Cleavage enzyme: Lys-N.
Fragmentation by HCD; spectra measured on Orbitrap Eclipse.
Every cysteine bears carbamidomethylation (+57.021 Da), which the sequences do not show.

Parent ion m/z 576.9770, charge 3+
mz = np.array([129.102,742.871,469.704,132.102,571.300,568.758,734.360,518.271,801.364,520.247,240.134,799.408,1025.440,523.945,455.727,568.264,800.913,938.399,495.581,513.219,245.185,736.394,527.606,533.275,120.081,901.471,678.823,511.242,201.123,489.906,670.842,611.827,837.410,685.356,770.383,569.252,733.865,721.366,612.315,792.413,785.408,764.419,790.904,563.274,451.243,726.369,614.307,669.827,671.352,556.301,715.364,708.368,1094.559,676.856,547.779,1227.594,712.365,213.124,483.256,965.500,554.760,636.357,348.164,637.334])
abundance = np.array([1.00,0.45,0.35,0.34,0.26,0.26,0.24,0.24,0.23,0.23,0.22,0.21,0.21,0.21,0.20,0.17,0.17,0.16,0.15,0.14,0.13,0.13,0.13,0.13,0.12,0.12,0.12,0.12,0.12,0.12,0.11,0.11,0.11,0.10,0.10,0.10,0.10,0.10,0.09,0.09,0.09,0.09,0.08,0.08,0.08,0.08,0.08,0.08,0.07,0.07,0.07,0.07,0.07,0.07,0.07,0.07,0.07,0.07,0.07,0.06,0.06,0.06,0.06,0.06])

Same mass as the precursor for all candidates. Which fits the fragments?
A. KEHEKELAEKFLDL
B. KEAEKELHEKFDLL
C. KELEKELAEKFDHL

B = KEAEKELHEKFDLL. A count of matched b and y ions gives 11 for A, 17 for B and 4 for C.

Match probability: 99%
Peak assignments: 120.081 = imm. F, 132.102 = y(1), 240.134 = b(2)-H2O, 245.185 = y(2), 451.243 = y(7)²⁺, 483.256 = b(8)²⁺, 547.779 = b(9)²⁺, 571.300 = p-NH3³⁺, 611.827 = b(10)²⁺, 636.357 = y(10)²⁺, 676.856 = b(11)-NH3²⁺, 685.356 = b(11)²⁺, 715.364 = b(6), 733.865 = b(12)-H2O²⁺, 734.360 = b(12)-NH3²⁺, 736.394 = y(12)²⁺, 742.871 = b(12)²⁺, 764.419 = y(6), 790.904 = b(13)-NH3²⁺, 792.413 = y(13)-NH3²⁺, 799.408 = b(13)²⁺, 800.913 = y(13)²⁺, 901.471 = y(7), 965.500 = b(8), 1094.559 = b(9)